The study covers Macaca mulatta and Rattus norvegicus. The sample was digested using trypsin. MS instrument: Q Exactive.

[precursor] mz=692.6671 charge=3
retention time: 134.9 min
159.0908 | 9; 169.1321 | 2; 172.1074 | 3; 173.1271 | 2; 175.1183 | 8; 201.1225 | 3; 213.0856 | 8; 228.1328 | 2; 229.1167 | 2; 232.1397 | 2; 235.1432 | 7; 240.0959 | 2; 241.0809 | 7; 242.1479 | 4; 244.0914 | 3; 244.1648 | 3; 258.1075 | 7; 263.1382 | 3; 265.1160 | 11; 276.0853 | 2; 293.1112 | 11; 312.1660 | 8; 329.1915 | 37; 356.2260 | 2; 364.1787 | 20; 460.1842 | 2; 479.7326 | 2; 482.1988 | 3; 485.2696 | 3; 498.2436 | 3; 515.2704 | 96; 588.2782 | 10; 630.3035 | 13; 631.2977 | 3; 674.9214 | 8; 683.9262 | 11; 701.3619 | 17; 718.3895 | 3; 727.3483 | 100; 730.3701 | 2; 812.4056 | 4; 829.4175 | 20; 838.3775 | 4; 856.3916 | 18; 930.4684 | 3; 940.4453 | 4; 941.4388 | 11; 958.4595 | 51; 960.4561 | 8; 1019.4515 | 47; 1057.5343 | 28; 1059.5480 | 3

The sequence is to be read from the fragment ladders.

The precursor, m/z 692.6671 with charge state 3+, has neutral mass 2074.979 Da.

The y-ion series, read from the C-terminus, with a start of 19.018 (water plus a proton):
y1 175.1183: +156.1005 = R
y2 232.1397: +57.0214 = G
y3 329.1915: +97.0518 = P
y4 515.2704: +186.0789 = W
y5 630.3035: +115.0331 = D
y6 727.3483: +97.0448 = P
y7 856.3916: +129.0433 = E
y8 1019.4515: +163.0599 = Y
From: last y ion; to: whole peptide (MH+); difference: 1056.54 = a gap that this step does not resolve

From a start of one proton (1.007), the b ions read from the N-terminal end:
b? 356.2260: +355.2187 = a gap that this step does not resolve
b? 485.2696: +129.0436 = E
b? 588.2782: +103.0086 = C
b? 701.3619: +113.0837 = L/I
b? 829.4175: +128.0556 = Q
b? 958.4595: +129.0420 = E
b? 1057.5343: +99.0748 = V

So far the sequence reads {355.2187}ECLQEVYEPDWPGR, with masses in place of the unread parts. L stands for leucine or isoleucine, which have the same mass.

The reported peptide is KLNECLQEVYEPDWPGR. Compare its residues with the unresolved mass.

KLN accounts for the 355.2187 gap (calc. 355.222).
Total: 2074.978 Da calculated, 2074.979 Da from the precursor.

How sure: near certain
Assignments:
m/z 727.3483: y6+
m/z 515.2704: y4+
m/z 958.4595: b8+
m/z 1019.4515: y8+
m/z 329.1915: y3+
m/z 1057.5343: b9+
m/z 829.4175: b7+
m/z 364.1787: y6++
m/z 856.3916: y7+
m/z 701.3619: b6+
m/z 630.3035: y5+
m/z 941.4388: b8-NH3+
m/z 265.1160: YE-CO internal
m/z 293.1112: YE internal
m/z 588.2782: b5+
m/z 159.0908: W immonium
m/z 213.0856: PD internal
m/z 175.1183: y1+
m/z 312.1660: y3-NH3+
m/z 258.1075: QE internal
m/z 235.1432: VY-CO internal
m/z 838.3775: y7-H2O+
m/z 940.4453: b8-H2O+
m/z 242.1479: LQ internal
m/z 485.2696: b4+
m/z 930.4684: a8+
m/z 498.2436: y4-NH3+
m/z 201.1225: EV-CO internal
m/z 244.0914: NE internal
m/z 263.1382: VY internal
m/z 460.1842: LNEC internal
m/z 229.1167: EV internal
m/z 479.7326: b8++
m/z 240.0959: QE-H2O internal
m/z 228.1328: LN internal
m/z 356.2260: b3+
m/z 232.1397: y2+